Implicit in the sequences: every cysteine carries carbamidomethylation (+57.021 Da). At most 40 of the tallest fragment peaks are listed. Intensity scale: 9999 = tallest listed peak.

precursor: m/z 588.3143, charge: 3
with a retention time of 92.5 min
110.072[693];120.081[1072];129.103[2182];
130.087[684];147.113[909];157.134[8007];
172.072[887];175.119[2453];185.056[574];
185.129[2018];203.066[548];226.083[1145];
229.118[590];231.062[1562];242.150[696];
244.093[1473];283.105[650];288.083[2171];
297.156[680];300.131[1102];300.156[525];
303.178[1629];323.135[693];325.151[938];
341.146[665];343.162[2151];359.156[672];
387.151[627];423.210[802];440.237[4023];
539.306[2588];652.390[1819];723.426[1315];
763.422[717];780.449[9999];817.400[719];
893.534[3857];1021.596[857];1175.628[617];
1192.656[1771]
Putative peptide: ALDDGVGNQLGALVHQR (0.99)
Theoretical neutral mass: 1761.9122 Da
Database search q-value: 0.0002
Protein match: Far upstream element (FUSE) binding protein 3 (Fubp3, Q3TIX6)
Order taken from the database: A1-L2, D4-V6, G7-N8
Ion assignments: 110.072 is imm. H | 157.134 is a2 | 172.072 is int GN | 175.119 is y1 | 185.129 is b2 | 203.066 is int DD-CO | 229.118 is int LD | 231.062 is int DD | 242.150 is int QL | 288.083 is int DDG | 300.131 is int GNQ | 300.156 is b3 | 303.178 is y2 | 387.151 is int DDGV | 423.210 is y3-NH3 | 440.237 is y3 | 539.306 is y4 | 652.390 is y5 | 723.426 is y6 | 763.422 is y7-NH3 | 780.449 is y7 | 893.534 is y8 | 1021.596 is y9 | 1175.628 is y11-NH3 | 1192.656 is y11

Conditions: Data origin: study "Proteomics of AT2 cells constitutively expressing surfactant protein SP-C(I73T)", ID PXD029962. Sampled organism(s): Mus musculus. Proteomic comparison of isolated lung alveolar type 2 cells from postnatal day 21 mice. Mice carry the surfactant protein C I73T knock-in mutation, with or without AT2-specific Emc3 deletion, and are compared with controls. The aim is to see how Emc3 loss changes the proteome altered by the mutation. Recorded for this sample: strain: C57BL/6J; material: isolated lung alveolar type 2 cells; genotype: Sftpc I73T knock-in (I73T/CreERT). Enzymatic digestion was performed using trypsin. The instrument was Q Exactive HF, and the fragmentation method was HCD.